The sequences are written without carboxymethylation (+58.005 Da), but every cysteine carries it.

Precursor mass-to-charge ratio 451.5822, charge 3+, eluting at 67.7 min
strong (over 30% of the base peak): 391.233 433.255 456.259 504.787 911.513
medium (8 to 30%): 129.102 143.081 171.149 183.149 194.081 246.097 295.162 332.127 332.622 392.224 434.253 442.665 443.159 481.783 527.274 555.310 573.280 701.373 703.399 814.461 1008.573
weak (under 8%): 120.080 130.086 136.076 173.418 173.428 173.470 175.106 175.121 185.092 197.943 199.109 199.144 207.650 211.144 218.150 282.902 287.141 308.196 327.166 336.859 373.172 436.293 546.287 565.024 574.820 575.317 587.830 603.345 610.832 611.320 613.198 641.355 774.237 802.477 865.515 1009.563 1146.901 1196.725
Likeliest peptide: AATTPPIKPS[Formyl]WR (prob. 85%); anything else (prob. 15%)
Formula: C62H97N17O17
Matched intensity: 39%
Backbone bonds with an ion: 9 of 11
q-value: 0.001
Measured neutral mass: 1351.725 Da
What each peak is: 143.081 = b2, 175.121 = y1, 287.141 = y4++, 308.196 = internal-PPI, 327.166 = b4-H2O, 436.293 = internal-PPIK, 456.259 = y7++, 504.787 = y8++, 555.310 = y9++, 573.280 = y4, 641.355 = y11++, 701.373 = y5, 814.461 = y6, 911.513 = y7, 1008.573 = y8

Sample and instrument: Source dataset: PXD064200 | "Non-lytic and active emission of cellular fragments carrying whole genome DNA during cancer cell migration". Biological source: Mus musculus. Protease used: trypsin. Spectra from Orbitrap Fusion.